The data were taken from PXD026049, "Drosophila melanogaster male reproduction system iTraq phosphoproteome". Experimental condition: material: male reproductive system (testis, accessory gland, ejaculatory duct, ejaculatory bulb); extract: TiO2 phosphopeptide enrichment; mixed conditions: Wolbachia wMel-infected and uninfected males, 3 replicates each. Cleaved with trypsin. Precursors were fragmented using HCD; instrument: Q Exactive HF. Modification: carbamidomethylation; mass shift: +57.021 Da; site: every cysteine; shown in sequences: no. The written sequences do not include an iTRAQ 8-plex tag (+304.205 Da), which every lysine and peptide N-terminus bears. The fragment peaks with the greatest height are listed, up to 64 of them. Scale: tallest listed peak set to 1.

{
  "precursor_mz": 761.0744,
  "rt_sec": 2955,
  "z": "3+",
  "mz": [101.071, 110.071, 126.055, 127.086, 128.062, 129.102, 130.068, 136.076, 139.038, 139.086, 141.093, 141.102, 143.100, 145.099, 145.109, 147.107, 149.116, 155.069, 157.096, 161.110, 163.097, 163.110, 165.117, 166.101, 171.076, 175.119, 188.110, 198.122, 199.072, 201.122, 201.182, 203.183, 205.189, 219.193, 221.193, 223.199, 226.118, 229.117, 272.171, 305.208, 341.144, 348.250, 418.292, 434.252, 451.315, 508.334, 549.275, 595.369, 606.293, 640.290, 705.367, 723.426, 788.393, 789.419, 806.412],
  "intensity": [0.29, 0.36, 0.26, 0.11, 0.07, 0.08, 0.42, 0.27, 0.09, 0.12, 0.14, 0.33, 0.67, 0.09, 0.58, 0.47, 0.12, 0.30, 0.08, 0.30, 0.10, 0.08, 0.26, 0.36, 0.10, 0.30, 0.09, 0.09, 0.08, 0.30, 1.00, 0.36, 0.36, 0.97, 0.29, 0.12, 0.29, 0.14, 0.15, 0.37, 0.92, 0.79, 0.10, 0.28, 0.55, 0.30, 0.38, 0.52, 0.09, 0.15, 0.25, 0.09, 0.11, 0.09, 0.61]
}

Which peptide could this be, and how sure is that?
EN(+0.98)GVTPQDLADLQSGK 99%

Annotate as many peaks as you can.
101.071 immonium Q | 305.208 tag ion | 434.252 b1 | 451.315 y1 | 508.334 y2 | 549.275 b2 | 595.369 y3 | 606.293 b3 | 705.367 b4 | 723.426 y4 | 788.393 b5-H2O | 806.412 b5

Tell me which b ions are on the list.
b1, b2, b3, b4 and b5.

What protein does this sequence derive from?
IP01903p (Obp56g, Q4V3H1), residues 37 to 52.

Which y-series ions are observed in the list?
y1, y2, y3 and y4.